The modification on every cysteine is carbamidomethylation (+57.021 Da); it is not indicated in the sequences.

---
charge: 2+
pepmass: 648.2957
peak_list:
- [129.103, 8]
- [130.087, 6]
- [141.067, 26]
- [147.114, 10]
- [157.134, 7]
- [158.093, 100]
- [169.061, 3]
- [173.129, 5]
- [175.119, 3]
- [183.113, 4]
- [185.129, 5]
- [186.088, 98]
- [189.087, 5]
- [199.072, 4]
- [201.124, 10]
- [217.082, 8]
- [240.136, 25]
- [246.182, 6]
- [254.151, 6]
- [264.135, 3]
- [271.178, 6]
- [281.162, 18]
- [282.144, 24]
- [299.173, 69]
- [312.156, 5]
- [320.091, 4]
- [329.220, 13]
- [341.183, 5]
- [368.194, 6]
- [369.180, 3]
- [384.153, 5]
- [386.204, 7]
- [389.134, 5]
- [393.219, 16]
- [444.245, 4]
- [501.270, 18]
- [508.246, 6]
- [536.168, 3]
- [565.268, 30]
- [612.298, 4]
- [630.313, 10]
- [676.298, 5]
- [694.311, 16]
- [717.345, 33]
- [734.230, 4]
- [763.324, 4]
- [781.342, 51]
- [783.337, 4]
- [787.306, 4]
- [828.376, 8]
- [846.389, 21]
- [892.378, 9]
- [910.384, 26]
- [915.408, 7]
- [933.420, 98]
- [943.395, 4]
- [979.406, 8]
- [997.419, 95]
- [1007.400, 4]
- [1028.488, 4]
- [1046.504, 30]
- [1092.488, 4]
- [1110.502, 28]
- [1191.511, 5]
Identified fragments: a2 = 158.093, b2 = 186.088, y9-CH4SO = 933.420, y9 = 997.419, b3 = 299.173, y7 = 781.342, y7-CH4SO = 717.345, y10-CH4SO = 1046.504, y5 = 565.268, y10 = 1110.502, y8 = 910.384, b3-NH3 = 282.144, y8-CH4SO = 846.389, y5-CH4SO = 501.270, b3-H2O = 281.162, y6 = 694.311, y3 = 393.219, y3-CH4SO = 329.220, int. LS = 201.124, y1 = 147.114, y6-CH4SO = 630.313, y8-H2O = 892.378, y9-H2O = 979.406, y1-H2O = 129.103, int. SE = 217.082, int. AL-CO = 157.134, b4 = 386.204, y4 = 508.246, y1-NH3 = 130.087, b4-H2O = 368.194, a3 = 271.178, y2 = 246.182, int. SEGD = 389.134, int. LS-CO = 173.129, y6-H2O = 676.298, int. AL = 185.129, int. SE-CO = 189.087, int. GDM(+15.99) = 320.091, int. LS-H2O = 183.113, int. SE-H2O = 199.072, y4-CH4SO = 444.245, y10-H2O = 1092.488, b2-NH3 = 169.061, b4-NH3 = 369.180
Match: NALSESEGDM(+15.99)VK (0.99)
Theoretical neutral mass: 1294.5711 Da; Mass error: +4.4 ppm; Matched intensity: 88%; Backbone bonds with an ion: 10 of 11; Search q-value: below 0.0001; Observed mass: 1294.577 Da

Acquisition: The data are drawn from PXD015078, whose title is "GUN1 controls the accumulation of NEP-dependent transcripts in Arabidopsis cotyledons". Source organism: Arabidopsis thaliana. Sample details: strain: Col-0; genotype: wild type; material: seedlings (cotyledons); treatment: none (no lincomycin); time: 6 days after sowing; extract: soluble protein fraction. The digestion used trypsin. Recorded on Q Exactive.